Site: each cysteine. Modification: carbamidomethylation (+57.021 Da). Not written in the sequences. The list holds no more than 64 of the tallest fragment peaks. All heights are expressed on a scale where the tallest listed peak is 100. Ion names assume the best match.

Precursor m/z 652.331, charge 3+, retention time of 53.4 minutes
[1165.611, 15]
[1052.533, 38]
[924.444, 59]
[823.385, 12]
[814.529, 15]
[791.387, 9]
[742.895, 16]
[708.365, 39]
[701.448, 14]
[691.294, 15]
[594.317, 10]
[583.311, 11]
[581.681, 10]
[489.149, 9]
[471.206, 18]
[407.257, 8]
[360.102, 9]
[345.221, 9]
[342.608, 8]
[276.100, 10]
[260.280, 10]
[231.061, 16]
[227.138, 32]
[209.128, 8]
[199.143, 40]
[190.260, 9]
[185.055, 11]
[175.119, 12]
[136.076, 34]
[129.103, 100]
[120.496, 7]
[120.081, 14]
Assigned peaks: 175.119 y1 +R, 708.365 y6, 823.385 y7 +D, 924.444 y8 +T, 1052.533 y9 +K, 1165.611 y10 +L, 583.311 y10^2+, 742.895 y13^2+ +YGV, 227.138 b2 +[Delta:H(2)C(2)]-LS, 471.206 b4 +ED, 691.294 b6 +YG, 791.387 y14-H2O^2+, 209.128 b2-H2O, 199.143 a2, 136.076 Imm-Y
Rank 1: [Delta:H(2)C(2)]-LSEDYGVLKTDEGIAYR, 90%
Modified residues: an acetaldehyde adduct on the N-terminus | Explained intensity: 57% | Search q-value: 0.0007 | Neutral mass: 1953.971 Da

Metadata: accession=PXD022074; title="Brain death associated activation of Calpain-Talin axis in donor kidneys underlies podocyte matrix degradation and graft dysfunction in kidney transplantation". The sample is from Homo sapiens. The sample: run type: fraction series; material: kidney cortex biopsy, pooled; fraction: gel slice 20. Protein digestion was performed with trypsin. The instrument used was Q Exactive HF.